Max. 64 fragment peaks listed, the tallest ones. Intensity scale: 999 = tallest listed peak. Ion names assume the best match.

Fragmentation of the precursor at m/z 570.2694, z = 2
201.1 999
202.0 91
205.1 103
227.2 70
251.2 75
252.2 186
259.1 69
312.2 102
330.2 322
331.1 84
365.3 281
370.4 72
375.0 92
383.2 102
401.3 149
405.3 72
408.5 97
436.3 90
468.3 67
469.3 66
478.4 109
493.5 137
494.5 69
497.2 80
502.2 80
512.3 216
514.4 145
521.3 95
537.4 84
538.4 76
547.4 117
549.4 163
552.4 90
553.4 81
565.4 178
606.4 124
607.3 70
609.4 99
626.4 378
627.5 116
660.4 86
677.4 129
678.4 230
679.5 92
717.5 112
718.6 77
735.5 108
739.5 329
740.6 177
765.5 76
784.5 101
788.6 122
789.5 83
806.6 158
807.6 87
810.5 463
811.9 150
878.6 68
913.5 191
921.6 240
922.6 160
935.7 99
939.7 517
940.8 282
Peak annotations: 205.1 -> y2, 512.3 -> y5, 626.4 -> y6, 739.5 -> y7, 370.4 -> y7(2+), 810.5 -> y8, 939.7 -> y9, 201.1 -> b2, 330.2 -> b3, 401.3 -> b4, 514.4 -> b5, 765.5 -> b7, 878.6 -> b8, 935.7 -> b9, 468.3 -> b9(2+), 609.4 -> y6-NH3, 312.2 -> b3-H2O, 627.5 -> y6 iso1, 740.6 -> y7 iso1, 940.8 -> y9 iso1
Ranking: {"AEEAINHLGAD": 0.99}
Molecular formula: C47H74N14O19
Explained intensity: 49%
Cleavages seen: 8 of 10
Specificity: one end was not made by the enzyme

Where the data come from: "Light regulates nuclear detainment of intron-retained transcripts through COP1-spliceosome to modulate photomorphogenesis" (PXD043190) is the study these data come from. Source species: Arabidopsis thaliana. Recorded for this sample: genotype: DCS4 overexpression (Flag tag); treatment: immunoprecipitation bait DCS4 (Flag tag). Proteolytic enzyme: trypsin. Note that the data were acquired on Orbitrap Fusion with HCD fragmentation. Low-resolution MS/MS; allow 0.5 m/z on fragment masses.